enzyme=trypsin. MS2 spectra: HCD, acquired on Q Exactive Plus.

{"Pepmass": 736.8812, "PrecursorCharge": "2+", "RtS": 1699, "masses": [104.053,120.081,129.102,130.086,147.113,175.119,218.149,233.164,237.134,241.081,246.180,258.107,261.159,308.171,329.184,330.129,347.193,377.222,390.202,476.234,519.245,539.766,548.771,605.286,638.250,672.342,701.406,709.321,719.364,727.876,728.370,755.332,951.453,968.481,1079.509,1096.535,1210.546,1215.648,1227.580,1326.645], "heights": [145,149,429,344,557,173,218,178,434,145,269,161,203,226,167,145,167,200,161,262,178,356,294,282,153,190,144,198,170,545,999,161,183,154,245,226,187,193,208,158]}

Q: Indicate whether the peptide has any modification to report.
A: None.

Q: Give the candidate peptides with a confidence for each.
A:
1. QEETQRPVQMVK [99%]

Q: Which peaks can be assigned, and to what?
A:
imm M	104.053
y1-H2O	129.102
y1-NH3	130.086
y1	147.113
b2-NH3	241.081
y2	246.180
b2	258.107
y3	377.222
b8-NH3++	476.234
b9-H2O++	539.766
b9++	548.771
b10-H2O++	605.286
y6	701.406
prec-H2O++	727.876
prec-NH3++	728.370
b6-NH3	755.332
b8-NH3	951.453
b8	968.481
b9-NH3	1079.509
b9	1096.535
b10-NH3	1210.546
y10	1215.648
b10	1227.580
b11	1326.645